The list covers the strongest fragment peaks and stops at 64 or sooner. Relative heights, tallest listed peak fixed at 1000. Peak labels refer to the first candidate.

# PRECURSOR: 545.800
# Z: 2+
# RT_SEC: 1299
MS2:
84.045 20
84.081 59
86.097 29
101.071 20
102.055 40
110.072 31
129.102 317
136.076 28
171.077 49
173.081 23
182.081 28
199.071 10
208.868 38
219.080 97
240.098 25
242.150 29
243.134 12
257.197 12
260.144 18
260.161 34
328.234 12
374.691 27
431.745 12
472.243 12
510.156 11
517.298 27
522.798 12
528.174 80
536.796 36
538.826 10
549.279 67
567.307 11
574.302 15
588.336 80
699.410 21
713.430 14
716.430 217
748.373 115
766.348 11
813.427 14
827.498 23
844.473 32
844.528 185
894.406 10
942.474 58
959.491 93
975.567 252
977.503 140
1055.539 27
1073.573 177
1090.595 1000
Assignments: 84.045 (imm(E-H2O)), 84.081 (imm(K-NH3)), 86.097 (imm(L/I)), 101.071 (imm(Q)), 102.055 (imm(E)), 219.080 (a2), 242.150 (y2-H2O), 243.134 (y2-NH3), 260.161 (y2), 328.234 (KKA internal), 517.298 (y4), 536.796 (p-H2O^2), 574.302 (b5), 588.336 (y5), 699.410 (y6-NH3), 716.430 (y6), 813.427 (b7-H2O), 827.498 (y7-NH3), 844.528 (y7), 942.474 (b8-NH3), 959.491 (b8), 975.567 (y8), 1090.595 (p)
Candidates, best first:
1. DMKKAKEQL	almost certain
Explained intensity: 64%
Protein: FUN14 domain-containing protein 2 (FUNDC2, Q9BWH2)
Protein positions: 138-146
Order not fixed by the main ion series: K6-E7

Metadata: Taxonomy: Homo sapiens. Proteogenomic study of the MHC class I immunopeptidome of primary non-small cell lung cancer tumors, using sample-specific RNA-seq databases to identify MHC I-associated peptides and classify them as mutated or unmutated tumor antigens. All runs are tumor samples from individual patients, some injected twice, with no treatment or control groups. Digestion: none; peptides measured without protease treatment. The measurements were made on orbitrap.